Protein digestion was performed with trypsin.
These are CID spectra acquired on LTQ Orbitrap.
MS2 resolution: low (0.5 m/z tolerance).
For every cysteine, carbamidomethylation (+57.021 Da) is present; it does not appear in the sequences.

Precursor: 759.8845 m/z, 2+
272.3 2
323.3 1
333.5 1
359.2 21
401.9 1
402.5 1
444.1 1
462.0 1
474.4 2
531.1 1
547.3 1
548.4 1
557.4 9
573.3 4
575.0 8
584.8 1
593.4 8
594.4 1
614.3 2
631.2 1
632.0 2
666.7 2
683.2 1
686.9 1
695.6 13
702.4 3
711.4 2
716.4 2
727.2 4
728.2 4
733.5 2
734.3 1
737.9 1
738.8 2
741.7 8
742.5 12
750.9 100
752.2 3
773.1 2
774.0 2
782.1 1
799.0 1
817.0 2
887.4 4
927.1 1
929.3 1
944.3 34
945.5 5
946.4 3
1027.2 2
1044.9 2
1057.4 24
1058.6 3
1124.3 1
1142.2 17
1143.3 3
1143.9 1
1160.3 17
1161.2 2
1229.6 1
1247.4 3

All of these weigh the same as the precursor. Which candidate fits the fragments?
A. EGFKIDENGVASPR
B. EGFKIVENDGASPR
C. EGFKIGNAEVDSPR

The answer is C. Compare the matched b and y ions: 11 for A, 13 for B and 20 for C.

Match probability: 0.99
Fragment ions:
* 359.2 = y3
* 557.4 = b5-H2O
* 573.3 = y5
* 575.0 = b5
* 593.4 = y11++
* 614.3 = b6-H2O
* 666.7 = y12++
* 695.6 = y13++
* 702.4 = y6
* 728.2 = b7-H2O
* 750.9 = p-H2O++
* 773.1 = y7
* 887.4 = y8
* 944.3 = y9
* 1057.4 = y10
* 1160.3 = b11
* 1161.2 = b11 isotope
* 1247.4 = b12